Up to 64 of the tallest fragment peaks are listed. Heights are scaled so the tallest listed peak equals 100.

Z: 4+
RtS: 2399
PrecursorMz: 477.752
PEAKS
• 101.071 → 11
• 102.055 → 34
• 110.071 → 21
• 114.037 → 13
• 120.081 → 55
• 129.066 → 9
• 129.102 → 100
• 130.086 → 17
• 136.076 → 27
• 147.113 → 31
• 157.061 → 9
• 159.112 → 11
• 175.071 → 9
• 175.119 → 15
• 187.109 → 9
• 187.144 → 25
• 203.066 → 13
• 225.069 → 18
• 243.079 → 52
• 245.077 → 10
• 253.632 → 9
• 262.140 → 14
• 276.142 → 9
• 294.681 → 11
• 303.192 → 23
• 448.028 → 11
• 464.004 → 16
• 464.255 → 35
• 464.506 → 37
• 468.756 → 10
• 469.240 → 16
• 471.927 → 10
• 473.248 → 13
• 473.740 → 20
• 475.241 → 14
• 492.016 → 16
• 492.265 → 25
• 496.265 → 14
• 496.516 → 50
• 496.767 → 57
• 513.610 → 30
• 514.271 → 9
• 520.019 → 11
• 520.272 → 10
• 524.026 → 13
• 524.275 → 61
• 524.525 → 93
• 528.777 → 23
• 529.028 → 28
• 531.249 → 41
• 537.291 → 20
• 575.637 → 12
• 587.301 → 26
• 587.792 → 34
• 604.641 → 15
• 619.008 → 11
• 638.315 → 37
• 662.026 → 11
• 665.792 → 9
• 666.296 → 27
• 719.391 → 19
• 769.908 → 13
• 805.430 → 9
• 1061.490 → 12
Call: KKGATFTIDC(+57.02)AKPVEDK, 99%
PTMs: carbamidomethylation on C10 | Calculated monoisotopic mass: 1906.9822 Da | Order taken from the database: G3-F6, C10-K12, P13-E15
Assignments:
- 147.113: y_1
- 262.140: y_2
- 587.301: y_5
- 473.740: y_8(2+)
- 1061.490: y_9
- 531.249: y_9(2+)
- 587.792: y_10(2+)
- 638.315: y_11(2+)
- 129.102: b_2(2+)
- 130.086: y_1-NH3
- 473.248: precursor-H2O(4+)
- 102.055: imm E
- 120.081: imm F

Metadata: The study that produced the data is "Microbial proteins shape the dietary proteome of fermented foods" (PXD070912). Conditions of this sample: material: tempeh; extract: SDS lysate, S-Trap tryptic peptides. Protease used: trypsin. Tandem mass spectra were obtained on Orbitrap Exploris 480 by means of HCD fragmentation.